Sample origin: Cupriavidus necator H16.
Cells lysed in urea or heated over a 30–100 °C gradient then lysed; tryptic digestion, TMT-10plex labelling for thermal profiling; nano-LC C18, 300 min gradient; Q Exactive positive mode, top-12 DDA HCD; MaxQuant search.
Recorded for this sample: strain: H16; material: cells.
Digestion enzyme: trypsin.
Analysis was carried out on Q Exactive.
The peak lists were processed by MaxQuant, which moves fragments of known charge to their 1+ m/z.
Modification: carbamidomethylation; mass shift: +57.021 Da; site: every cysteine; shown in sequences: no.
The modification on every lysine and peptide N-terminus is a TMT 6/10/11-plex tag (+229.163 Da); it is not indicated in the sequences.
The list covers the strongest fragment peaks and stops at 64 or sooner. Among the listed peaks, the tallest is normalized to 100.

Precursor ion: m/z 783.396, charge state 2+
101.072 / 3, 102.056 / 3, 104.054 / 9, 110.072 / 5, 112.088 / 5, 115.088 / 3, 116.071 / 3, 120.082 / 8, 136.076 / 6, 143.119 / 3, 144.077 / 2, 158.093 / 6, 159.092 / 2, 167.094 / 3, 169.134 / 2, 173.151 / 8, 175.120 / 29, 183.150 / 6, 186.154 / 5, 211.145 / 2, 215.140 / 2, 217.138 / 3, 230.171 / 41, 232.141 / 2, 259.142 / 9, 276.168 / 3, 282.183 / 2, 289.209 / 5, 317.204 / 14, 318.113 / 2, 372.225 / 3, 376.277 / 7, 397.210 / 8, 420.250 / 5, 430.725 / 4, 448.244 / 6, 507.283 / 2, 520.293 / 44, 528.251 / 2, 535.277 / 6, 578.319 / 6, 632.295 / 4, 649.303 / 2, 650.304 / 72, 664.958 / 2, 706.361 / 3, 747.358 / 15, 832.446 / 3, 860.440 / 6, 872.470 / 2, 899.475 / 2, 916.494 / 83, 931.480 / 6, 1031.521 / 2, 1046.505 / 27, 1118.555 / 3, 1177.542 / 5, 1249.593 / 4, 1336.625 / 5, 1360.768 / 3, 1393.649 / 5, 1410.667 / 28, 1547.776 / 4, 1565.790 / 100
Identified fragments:
104.054 → imm(M)
112.088 → imm(R-NH3)
158.093 → y1-NH3
175.120 → y1
183.150 → internal PI-CO
211.145 → internal PI
215.140 → internal LT
230.171 → cleaved tag
259.142 → y2-NH3
276.168 → y2
282.183 → internal PIA
289.209 → a1
317.204 → b1
318.113 → internal ADM
372.225 → y3-NH3
397.210 → internal DPIA
420.250 → a2
448.244 → b2
507.283 → a3
520.293 → y4
528.251 → internal PIADM
535.277 → b3
632.295 → b4-H2O
650.304 → b4
706.361 → y6
747.358 → b5
832.446 → a6
860.440 → b6
899.475 → y8-NH3
916.494 → y8
931.480 → b7
1031.521 → y9
1046.505 → b8
1118.555 → y10
1177.542 → b9
1249.593 → y11
1565.790 → p
Call: SMSDPIADMLTR
Certainty: 99%
PTMs: only the fixed ones
Formula: C62[13C]4H113N16[15N]O22S2
Calculated monoisotopic mass: 1564.7792 Da
Bond coverage: 11 of 11
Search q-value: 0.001
Protein: Small ribosomal subunit protein uS8 (rpsH, Q0K633)
Organism: Cupriavidus necator
Order taken from the database: none